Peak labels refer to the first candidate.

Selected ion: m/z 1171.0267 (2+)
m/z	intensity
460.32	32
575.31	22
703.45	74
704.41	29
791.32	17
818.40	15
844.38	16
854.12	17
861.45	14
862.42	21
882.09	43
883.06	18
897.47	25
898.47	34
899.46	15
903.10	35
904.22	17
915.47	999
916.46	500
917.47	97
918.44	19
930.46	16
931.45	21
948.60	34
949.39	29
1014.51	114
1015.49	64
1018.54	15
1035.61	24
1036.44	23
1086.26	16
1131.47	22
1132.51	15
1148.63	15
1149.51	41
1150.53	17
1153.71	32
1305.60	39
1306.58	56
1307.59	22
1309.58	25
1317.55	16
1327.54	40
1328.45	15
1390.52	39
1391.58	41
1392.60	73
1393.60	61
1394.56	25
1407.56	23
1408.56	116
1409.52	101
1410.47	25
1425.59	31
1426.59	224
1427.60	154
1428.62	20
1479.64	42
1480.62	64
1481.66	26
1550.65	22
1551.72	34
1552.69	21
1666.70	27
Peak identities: 460.32 [y4]; 575.31 [y5]; 703.45 [y6]; 704.41 [y6 13C]; 791.32 [b7]; 818.40 [y7]; 844.38 [b8-H2O]; 862.42 [b8]; 898.47 [y8-NH3]; 899.46 [y8-NH3 13C]; 915.47 [y8]; 916.46 [y8 13C]; 931.45 [b9-H2O]; 949.39 [b9]; 1014.51 [y9]; 1015.49 [y9 13C]; 1035.61 [y18++]; 1036.44 [b10]; 1149.51 [b11-H2O]; 1305.60 [y11]; 1309.58 [b12-H2O]; 1327.54 [b12]; 1328.45 [b12 13C]; 1392.60 [y12]; 1393.60 [y12 13C]; 1408.56 [b13-H2O]; 1409.52 [b13-H2O 13C]; 1426.59 [b13]; 1427.60 [b13 13C]; 1479.64 [y13]; 1550.65 [y14]
Proposed peptide: GLTFQ[Deamidated]QN[Deamidated]ASSMC[Carbamidomethyl]VPDQDTAIR
Probability: 0.60
Could also be: GLTFQ[Deamidated]Q[Deamidated]NASSMC[Carbamidomethyl]VPDQDTAIR 0.25; GLTFQQ[Deamidated]N[Deamidated]ASSMC[Carbamidomethyl]VPDQDTAIR 0.15
Precursor neutral mass: 2340.039 Da

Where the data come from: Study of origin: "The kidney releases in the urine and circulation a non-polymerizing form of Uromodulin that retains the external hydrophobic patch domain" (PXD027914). The sample is from Homo sapiens. Sample conditions: method: Orbitrap Fusion Lumos, trypsin digest, CID. Protein cleavage by trypsin. For these spectra the fragmentation method was CID. MS2 resolution: low (0.5 m/z tolerance).